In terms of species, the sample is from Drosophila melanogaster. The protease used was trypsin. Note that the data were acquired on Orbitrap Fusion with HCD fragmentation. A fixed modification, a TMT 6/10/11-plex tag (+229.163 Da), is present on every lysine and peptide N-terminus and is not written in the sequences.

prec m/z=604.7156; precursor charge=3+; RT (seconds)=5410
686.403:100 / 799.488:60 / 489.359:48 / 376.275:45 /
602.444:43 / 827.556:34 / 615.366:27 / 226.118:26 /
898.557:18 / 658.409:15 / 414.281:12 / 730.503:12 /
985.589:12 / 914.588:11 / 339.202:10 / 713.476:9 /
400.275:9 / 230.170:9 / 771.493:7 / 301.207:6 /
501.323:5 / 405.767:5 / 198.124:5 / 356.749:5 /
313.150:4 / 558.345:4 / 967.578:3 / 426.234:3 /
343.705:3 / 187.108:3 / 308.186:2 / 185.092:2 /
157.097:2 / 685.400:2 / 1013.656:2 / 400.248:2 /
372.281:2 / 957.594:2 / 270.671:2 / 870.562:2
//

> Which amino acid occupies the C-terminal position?
Lysine, K.

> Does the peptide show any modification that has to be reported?
No, there is none to report.

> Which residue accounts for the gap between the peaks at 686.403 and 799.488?
The gap is 113.085, which matches leucine or isoleucine (L/I), residue mass 113.084.

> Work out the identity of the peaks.
376.275 [y1+ +K] | 489.359 [y2+ +I] | 602.444 [y3+ +L] | 730.503 [y4+ +Q] | 827.556 [y5+ +P] | 414.281 [y5++] | 914.588 [y6+ +S] | 1013.656 [y7+ +V] | 301.207 [b1+ +A] | 400.275 [b2+ +V] | 501.323 [b3+ +T] | 558.345 [b4+ +G] | 615.366 [b5+ +G] | 686.403 [b6+ +A] | 799.488 [b7+ +I] | 898.557 [b8+ +V] | 985.589 [b9+ +S] | 713.476 [y4-NH3+] | 405.767 [y5-NH3++] | 967.578 [b9-H2O+] | 372.281 [a2+] | 658.409 [a6+] | 771.493 [a7+] | 870.562 [a8+] | 957.594 [a9+] | 157.097 [internal SP-CO] | 185.092 [internal SP] | 187.108 [internal VS] | 198.124 [internal PQ-CO] | 226.118 [internal PQ] | 313.150 [internal SPQ] | 339.202 [internal PQL] | 426.234 [internal SPQL] | 230.170 [whole tag]

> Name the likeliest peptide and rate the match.
- AVTGGAIVSPQLIK (high)

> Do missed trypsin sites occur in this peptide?
Missed cleavages: none.

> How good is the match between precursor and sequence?
-2.0 ppm, based on a calculated m/z of 604.7168.

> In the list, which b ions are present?
b1, b2, b3, b4, b5, b6, b7, b8 and b9.